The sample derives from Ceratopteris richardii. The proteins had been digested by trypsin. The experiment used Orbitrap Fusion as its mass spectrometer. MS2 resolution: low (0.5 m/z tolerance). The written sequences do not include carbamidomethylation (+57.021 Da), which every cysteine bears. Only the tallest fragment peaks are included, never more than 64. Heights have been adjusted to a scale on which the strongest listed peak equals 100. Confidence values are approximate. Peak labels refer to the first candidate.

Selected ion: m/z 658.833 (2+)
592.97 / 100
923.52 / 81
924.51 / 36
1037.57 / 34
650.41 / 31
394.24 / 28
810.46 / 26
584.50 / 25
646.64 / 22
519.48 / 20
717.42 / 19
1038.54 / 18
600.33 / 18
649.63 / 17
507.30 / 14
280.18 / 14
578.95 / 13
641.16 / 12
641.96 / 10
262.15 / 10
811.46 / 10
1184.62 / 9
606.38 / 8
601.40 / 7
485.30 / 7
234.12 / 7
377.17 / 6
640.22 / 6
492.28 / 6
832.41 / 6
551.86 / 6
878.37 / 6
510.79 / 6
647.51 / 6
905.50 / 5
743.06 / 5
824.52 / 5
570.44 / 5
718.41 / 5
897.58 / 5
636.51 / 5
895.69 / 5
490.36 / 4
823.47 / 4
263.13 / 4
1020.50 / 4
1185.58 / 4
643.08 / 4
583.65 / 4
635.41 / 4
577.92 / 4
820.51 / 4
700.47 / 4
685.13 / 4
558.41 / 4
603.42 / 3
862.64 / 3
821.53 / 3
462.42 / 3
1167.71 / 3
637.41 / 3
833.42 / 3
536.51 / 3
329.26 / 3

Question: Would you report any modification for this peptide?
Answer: No.

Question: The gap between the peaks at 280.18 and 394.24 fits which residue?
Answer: Gap: 114.06 | Match: asparagine (N) | Residue mass: 114.04

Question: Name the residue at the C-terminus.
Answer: Asparagine, written N.

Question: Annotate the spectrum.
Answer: 280.18 = y2 +FN; 394.24 = y3 +N; 507.30 = y4 +L; 717.42 = y6 +PL; 832.41 = y7 +D; 551.86 = y9++ +NR; 329.26 = b3 +DVN; 485.30 = b4 +R; 600.33 = b5 +D; 810.46 = b7 +PL; 923.52 = b8 +L; 1037.57 = b9 +N; 519.48 = b9++; 1184.62 = b10 +F; 592.97 = b10++; 262.15 = y2-H2O; 377.17 = y3-NH3; 490.36 = y4-NH3; 603.42 = y5-NH3; 700.47 = y6-NH3; 905.50 = b8-H2O; 1020.50 = b9-NH3; 1167.71 = b10-NH3; 649.63 = precursor-H2O++; 718.41 = y6 M+1; 811.46 = b7 M+1; 833.42 = y7 M+1; 924.51 = b8 M+1; 1038.54 = b9 M+1; 1185.58 = b10 M+1

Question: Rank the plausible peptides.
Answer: DVNRDPLLNFN
Probability correct: 0.99

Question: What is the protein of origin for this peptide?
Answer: Cupin type-2 domain-containing protein (KP509_29G086500, A0A8T2RBC1), residues 300 to 310.

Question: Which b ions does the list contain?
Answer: b3, b4, b5, b7, b8, b9 and b10.

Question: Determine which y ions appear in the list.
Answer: y2, y3, y4, y6, y7 and y9.

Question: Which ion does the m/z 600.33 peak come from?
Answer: The peak at m/z 600.33 is b5: the first 5 residues (DVNRD), charge 1+.